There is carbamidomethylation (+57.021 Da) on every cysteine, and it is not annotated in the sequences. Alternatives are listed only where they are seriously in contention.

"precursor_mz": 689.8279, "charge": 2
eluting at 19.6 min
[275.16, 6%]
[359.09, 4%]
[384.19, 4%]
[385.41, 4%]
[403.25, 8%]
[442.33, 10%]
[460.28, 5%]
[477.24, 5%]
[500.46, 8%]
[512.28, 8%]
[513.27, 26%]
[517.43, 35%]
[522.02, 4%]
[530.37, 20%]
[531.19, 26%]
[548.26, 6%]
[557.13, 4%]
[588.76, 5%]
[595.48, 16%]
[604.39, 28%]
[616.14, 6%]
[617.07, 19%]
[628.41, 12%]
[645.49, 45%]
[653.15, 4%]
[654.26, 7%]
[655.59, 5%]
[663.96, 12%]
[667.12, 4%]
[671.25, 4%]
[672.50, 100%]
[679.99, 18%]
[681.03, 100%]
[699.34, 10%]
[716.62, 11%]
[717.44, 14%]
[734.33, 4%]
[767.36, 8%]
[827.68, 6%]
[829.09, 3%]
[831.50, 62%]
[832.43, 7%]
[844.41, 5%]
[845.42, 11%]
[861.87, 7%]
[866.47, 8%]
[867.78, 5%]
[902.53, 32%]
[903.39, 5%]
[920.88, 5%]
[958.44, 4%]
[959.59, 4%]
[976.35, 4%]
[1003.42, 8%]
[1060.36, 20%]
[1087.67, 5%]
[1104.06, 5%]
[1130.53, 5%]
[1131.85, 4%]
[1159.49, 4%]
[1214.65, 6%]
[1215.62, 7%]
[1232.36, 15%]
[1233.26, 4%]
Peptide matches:
  GNFGTAWQNQQK (high)
Modified residues: none
Molecular formula: C60H87N19O19
Calculated monoisotopic mass: 1377.6426 Da
Precursor error: -1.0 ppm
Matched intensity: 61%
Observed mass: 1377.641 Da
Order not fixed by the main ion series: G1-N2, Q11-K12
Assignments: parent-H2O++ 681.03 | y6+ 831.50 | y5+ 645.49 | y4+ 517.43 | y7+ 902.53 | y10++ 604.39 | b6-NH3+ or y9++ 531.19 | y9+ 1060.36 | b6-H2O+ 530.37 | y10-H2O++ 595.48 | b7-NH3+ 717.44 | y5-NH3+ 628.41 | b8-NH3+ 845.42 | y8+ 1003.42 | y3+ 403.25 | y4-NH3+ 500.46 | b11-NH3+ 1215.62 | y6+ isotope 832.43 | b11-H2O+ 1214.65 | y2+ 275.16 | b6+ 548.26 | b5+ 477.24 | b8-H2O+ 844.41 | b5-NH3+ 460.28 | b10-NH3+ 1087.67 | y7+ isotope 903.39 | b9+ 976.35 | b9-NH3+ 959.59 | b4-NH3+ 359.09 | b9-H2O+ 958.44 | y3-H2O+ 385.41 | b7+ 734.33

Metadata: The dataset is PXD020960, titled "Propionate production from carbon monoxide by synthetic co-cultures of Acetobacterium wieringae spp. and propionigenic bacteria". The study's record names Acetobacterium wieringae and Anaerotignum neopropionicum DSM 3847. Conditions of this sample: strain: Acetobacterium wieringae strain JM + Anaerotignum neopropionicum DSM 3847; material: cell pellet; treatment: carbon monoxide with 20 mM acetate; medium: basal medium with 1 mM formate, 0.1 g/L yeast extract, 20 mM acetate, CO/N2/CO2 (50:30:20) headspace; time: day 4; extract: SDS lysate, in-gel trypsin digest; fraction: gel slice 2. Proteolysis was carried out with trypsin. Peptides were fragmented with CID and the spectra were recorded on LTQ Orbitrap. Fragment m/z values are accurate only to about 0.5.